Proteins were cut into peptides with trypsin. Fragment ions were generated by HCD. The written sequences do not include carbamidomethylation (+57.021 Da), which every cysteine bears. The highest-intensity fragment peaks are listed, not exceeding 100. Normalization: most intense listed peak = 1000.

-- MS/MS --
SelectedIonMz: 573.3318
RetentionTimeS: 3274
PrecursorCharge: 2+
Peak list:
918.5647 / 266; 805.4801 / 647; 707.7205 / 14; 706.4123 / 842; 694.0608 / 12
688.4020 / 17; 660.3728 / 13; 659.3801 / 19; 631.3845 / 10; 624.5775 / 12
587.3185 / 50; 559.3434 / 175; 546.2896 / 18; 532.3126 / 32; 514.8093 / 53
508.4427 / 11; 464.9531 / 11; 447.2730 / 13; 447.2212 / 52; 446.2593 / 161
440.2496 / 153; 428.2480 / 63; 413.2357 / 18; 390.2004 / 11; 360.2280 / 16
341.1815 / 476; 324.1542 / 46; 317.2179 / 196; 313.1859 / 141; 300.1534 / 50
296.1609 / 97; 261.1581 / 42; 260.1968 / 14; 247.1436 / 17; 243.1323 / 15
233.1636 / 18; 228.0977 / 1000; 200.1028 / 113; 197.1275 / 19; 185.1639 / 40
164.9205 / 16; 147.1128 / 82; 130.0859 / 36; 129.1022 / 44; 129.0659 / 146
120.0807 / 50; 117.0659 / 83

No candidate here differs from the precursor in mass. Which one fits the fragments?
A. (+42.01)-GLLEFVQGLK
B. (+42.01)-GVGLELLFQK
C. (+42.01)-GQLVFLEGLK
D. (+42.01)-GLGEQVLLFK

Answer: C
Matched b and y ions stand at 3 for A, 1 for B, 12 for C and 1 for D.

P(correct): 0.99
Matched peaks: b2 at 228.0977; y6 at 706.4123; y7 at 805.4801; b3 at 341.1815; y8 at 918.5647; y3 at 317.2179; y5 at 559.3434; y4 at 446.2593; b4 at 440.2496; a3 at 313.1859; a2 at 200.1028; y1 at 147.1128; y4-H2O at 428.2480; y9-H2O++ at 514.8093; internal FLEG at 447.2212; b5 at 587.3185; internal LEG at 300.1534; F immonium at 120.0807; b3-NH3 at 324.1542; y1-H2O at 129.1022; internal FL at 261.1581; y1-NH3 at 130.0859; internal FL-CO at 233.1636; internal LEGL at 413.2357; y6-H2O at 688.4020; internal VF at 247.1436; internal LVF at 360.2280; internal LE at 243.1323; y2 at 260.1968; internal FLE at 390.2004